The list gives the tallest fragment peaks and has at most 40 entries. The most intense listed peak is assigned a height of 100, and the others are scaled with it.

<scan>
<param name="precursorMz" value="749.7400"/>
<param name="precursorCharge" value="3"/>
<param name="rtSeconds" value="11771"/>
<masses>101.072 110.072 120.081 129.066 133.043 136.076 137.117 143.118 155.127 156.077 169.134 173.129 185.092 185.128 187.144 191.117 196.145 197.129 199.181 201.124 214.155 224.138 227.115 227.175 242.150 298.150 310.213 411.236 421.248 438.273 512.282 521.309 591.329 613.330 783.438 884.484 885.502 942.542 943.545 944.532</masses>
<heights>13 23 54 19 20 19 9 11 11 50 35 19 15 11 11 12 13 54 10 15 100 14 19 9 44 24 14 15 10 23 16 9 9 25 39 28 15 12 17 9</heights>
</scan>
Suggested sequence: QIPVLQTNN(+0.98)GPSLTGLTTIAAH, moderate; QIPVLQTN(+0.98)NGPSLTGLTTIAAH, very weak; QIPVLQ(+0.98)TNNGPSLTGLTTIAAH, very weak
The peaks do not settle the modification site.
Source protein: Eukaryotic translation elongation factor 1 epsilon-1 (EEF1E1, O43324)
Location: 29-50
Organism: Homo sapiens
Measured neutral mass: 2246.198 Da
Fragment assignments, assuming the first:
156.077  y1
227.115  y2
298.150  y3
411.236  y4
512.282  y5
613.330  y6
783.438  y8
884.484  y9
591.329  y12^2
242.150  b2
438.273  b4
224.138  b2-H2O
421.248  b4-NH3
101.072  a1
214.155  a2
169.134  int(PV-CO)
173.129  int(SL-CO)
185.092  int(PS)
185.128  int(IA)
197.129  int(PV)
201.124  int(SL)
310.213  int(IPV)
110.072  imm. H

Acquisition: The sample was taken from Homo sapiens. Ion dissociation was performed by HCD.